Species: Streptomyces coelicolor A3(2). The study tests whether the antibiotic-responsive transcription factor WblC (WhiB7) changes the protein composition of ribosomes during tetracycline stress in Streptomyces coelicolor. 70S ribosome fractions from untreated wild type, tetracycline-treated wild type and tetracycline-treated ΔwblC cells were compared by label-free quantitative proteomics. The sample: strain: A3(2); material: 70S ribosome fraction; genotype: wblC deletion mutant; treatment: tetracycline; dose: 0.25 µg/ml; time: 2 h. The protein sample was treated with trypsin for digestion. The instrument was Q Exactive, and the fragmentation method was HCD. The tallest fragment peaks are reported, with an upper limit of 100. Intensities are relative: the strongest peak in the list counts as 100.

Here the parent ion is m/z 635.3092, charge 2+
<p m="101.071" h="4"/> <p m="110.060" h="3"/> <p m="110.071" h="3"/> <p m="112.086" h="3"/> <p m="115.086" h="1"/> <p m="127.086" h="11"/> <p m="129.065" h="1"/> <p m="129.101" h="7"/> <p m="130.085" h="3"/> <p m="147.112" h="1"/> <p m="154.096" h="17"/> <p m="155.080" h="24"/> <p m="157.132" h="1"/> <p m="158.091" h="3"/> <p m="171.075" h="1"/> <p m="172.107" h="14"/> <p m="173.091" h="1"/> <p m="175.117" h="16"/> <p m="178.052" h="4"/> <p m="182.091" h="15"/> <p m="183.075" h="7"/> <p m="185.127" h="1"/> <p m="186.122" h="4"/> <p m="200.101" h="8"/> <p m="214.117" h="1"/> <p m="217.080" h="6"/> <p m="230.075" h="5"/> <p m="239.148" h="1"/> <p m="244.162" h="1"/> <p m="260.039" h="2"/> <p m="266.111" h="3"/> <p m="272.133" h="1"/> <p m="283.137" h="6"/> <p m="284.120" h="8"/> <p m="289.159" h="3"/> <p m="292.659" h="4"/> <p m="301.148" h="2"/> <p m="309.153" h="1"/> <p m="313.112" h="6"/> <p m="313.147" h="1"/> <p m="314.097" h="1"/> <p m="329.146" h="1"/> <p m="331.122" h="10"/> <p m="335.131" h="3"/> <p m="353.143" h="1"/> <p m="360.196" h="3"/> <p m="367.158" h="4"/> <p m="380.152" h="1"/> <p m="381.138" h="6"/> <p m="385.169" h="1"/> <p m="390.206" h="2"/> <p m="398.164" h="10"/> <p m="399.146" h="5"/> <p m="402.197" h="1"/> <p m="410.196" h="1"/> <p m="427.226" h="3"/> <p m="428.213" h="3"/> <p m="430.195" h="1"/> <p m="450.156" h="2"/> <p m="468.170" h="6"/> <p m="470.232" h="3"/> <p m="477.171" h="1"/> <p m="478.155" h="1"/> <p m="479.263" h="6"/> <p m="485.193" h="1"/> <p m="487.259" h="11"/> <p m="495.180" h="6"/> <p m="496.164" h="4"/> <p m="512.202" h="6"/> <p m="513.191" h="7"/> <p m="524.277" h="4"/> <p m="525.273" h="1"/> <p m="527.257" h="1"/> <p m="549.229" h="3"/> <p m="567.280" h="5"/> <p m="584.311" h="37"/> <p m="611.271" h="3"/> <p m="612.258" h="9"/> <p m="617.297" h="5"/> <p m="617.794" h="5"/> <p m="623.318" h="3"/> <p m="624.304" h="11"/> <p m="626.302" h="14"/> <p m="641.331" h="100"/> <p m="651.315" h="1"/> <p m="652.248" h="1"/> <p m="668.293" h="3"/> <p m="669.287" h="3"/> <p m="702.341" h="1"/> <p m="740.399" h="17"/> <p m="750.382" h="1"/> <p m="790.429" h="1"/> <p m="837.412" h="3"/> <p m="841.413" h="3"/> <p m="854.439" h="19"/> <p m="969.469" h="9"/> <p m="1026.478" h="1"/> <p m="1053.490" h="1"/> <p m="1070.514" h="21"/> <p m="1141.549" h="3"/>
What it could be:
1. QATDNVGPPTNR (prob. 99%)
Modifications: none
Theoretical neutral mass: 1268.6109 Da
Intensity explained: 76%
Bond coverage: 11 of 11
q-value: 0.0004
Protein: phosphatidyl-myo-inositol dimannoside synthase (SCO2132, Q9X7Z1)
Residues: 390-401
Labelled peaks: 175.117 [y1 +R], 289.159 [y2 +N], 390.206 [y3 +T], 487.259 [y4 +P], 584.311 [y5 +P], 641.331 [y6 +G], 740.399 [y7 +V], 854.439 [y8 +N], 969.469 [y9 +D], 1070.514 [y10 +T], 1141.549 [y11 +A], 200.101 [b2 +QA], 301.148 [b3 +T], 158.091 [y1-17], 272.133 [y2-17], 470.232 [y4-17], 567.280 [y5-17], 623.318 [y6-18], 624.304 [y6-17], 837.412 [y8-17], 1053.490 [y10-17], 182.091 [b2-18], 183.075 [b2-17], 283.137 [b3-18], 284.120 [b3-17], 398.164 [b4-18], 399.146 [b4-17], 512.202 [b5-18], 513.191 [b5-17], 611.271 [b6-18], 612.258 [b6-17], 668.293 [b7-18], 101.071 [a1], 172.107 [a2], 626.302 [precursor-18^2], 127.086 [GP-28 internal], 155.080 [GP internal], 173.091 [AT internal], 186.122 [NV-28 internal], 214.117 [NV internal], 217.080 [TD internal], 230.075 [DN internal], 313.112 [TDN-18 internal], 313.147 [PTN internal], 331.122 [TDN internal], 112.086 [immonium R-17]